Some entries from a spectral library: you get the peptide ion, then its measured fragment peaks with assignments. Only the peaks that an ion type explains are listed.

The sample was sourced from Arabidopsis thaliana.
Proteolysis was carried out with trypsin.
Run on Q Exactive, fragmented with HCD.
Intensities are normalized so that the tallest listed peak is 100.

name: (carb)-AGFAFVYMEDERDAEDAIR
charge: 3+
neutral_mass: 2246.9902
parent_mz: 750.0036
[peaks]
1172.51 13.96% [y10-NH3]
1067.49 33.15% [y18 2+]
965.94 82.08% [y16 2+ 13C]
965.43 63.67% [y16 2+]
929.92 100.00% [y15 2+]
856.38 57.67% [y14 2+]
806.85 73.73% [y13 2+]
674.34 24.43% [y6]
537.76 33.86% [y9 2+]
390.18 33.33% [b4]
359.24 45.51% [y3]
319.14 58.20% [b3]
291.14 28.49% [a3]
276.14 14.87% [internal GFA]
219.11 9.97% [internal FA]
191.12 11.52% [internal FA-CO]
175.12 24.40% [y1]
172.07 12.37% [b2]
ID confidence: 85%